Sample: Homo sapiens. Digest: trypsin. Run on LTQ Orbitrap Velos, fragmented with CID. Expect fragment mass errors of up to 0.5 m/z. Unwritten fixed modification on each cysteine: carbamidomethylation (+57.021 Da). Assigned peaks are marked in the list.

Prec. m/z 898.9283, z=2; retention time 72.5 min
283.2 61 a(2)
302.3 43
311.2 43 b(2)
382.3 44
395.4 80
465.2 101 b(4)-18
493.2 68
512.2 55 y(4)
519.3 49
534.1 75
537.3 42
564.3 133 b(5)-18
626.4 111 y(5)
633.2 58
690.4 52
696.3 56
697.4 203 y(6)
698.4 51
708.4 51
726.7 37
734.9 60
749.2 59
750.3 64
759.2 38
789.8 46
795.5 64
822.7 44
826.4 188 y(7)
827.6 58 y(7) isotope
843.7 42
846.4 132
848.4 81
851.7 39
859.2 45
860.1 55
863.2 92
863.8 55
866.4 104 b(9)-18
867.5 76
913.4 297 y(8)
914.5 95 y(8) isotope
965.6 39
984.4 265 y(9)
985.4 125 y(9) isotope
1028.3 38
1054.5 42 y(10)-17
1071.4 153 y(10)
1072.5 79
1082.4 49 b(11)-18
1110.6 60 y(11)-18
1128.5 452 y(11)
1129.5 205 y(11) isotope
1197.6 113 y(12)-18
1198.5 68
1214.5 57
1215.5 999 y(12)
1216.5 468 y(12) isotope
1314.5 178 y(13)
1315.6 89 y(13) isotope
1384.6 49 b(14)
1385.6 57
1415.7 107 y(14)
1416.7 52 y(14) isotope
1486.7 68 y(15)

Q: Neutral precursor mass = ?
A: Neutral mass: 1795.842 Da; formula: (m/z − 1.00728) × 2.

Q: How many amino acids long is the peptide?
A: The peptide is 17 residues long.

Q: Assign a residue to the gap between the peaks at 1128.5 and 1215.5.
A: Here the gap is 87.0, a match for serine (S) with its residue mass of 87.0.

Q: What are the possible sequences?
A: YFATVSGSASEANVEEK[Label:13C(6)15N(2)] (confident, 99%)

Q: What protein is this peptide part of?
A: Unconventional myosin-Va (MYO5A, Q9Y4I1), residues 179 to 195.

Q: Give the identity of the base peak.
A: The signal at m/z 1215.5 is annotated y(12): the last 12 residues (SGSASEANVEEK), charge 1+.

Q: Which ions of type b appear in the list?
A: b2 and b14.